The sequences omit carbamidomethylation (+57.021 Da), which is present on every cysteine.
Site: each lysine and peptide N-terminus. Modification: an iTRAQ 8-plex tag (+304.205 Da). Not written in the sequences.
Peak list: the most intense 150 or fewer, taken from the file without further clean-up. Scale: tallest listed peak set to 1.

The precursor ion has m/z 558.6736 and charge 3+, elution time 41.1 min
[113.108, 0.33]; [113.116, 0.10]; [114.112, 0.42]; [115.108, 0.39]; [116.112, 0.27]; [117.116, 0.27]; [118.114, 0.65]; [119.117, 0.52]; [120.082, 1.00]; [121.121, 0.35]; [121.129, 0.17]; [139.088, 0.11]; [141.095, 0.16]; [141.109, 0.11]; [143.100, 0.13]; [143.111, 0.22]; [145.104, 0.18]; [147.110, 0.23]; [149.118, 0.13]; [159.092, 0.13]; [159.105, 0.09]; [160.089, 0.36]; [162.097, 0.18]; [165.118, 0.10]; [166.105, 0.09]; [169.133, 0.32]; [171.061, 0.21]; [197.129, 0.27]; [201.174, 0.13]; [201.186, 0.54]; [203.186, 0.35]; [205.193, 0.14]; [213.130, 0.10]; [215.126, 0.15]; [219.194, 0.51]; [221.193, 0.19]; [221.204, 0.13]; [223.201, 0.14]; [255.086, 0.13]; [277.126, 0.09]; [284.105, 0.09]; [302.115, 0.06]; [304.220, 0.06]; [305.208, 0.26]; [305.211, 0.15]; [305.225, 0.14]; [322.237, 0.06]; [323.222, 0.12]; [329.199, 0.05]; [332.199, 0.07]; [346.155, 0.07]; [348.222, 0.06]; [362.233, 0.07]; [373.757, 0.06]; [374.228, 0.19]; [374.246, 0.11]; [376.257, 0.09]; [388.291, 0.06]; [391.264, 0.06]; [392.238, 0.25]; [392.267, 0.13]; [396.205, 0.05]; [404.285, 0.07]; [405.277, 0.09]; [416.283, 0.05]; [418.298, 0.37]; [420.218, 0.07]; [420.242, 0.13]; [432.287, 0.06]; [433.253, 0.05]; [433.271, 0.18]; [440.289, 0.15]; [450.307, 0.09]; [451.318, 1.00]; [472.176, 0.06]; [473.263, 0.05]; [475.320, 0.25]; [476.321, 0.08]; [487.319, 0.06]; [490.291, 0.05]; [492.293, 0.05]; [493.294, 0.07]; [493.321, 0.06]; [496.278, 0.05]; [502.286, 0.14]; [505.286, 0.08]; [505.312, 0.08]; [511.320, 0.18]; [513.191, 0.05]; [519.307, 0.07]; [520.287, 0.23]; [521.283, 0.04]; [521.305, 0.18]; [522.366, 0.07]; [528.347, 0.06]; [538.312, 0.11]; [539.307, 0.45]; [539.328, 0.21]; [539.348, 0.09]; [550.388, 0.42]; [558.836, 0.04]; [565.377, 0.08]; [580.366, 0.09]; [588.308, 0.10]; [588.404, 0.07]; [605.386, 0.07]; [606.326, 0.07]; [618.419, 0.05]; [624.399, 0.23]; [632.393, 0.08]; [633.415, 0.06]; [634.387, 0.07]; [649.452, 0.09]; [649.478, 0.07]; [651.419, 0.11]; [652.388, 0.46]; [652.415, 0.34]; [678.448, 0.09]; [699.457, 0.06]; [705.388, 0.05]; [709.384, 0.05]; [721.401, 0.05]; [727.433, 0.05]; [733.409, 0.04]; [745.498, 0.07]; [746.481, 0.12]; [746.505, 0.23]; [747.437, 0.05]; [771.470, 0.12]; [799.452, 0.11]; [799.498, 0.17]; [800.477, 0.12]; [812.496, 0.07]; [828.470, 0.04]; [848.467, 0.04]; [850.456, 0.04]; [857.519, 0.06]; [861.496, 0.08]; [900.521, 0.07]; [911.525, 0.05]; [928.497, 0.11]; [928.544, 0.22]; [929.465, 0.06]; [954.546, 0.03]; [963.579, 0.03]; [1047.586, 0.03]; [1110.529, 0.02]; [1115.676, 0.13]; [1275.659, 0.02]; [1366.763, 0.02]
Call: SFLFEPVVK - confident
Chemical formula: C67[13C]14H128N16[15N]2O19
Theoretical neutral mass: 1673.0014 Da
Precursor error: -1.4 ppm
Matched intensity: 33%
Bond coverage: 8 of 8
Protein: Serine/threonine-protein phosphatase 4 regulatory subunit 3A (Ppp4r3a, Q6P2K6)
Species: Mus musculus
Neutral mass: 1672.999 Da
Residues the ladder does not order: none
Peaks accounted for: 451.318 y1, 118.114 tag reporter, 119.117 tag reporter, 652.388 b3, 539.307 b2, 114.112 tag reporter, 550.388 y2, 115.108 tag reporter, 121.121 tag reporter, 113.108 tag reporter, 117.116 tag reporter, 116.112 tag reporter, 305.208 intact tag, 392.238 b1, 746.505 y4, 624.399 a3, 521.305 b2-H2O, 511.320 a2, 799.452 b4, 928.497 b5, 113.116 tag reporter, 649.452 y3, 634.387 b3-H2O, 373.757 y4++, 857.519 y5-H2O

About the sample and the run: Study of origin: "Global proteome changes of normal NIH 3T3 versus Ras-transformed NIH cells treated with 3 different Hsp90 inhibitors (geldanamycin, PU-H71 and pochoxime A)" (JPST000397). The analysed material came from Mus musculus. Digestion enzyme: trypsin. Tandem mass spectra were obtained on TripleTOF 5600.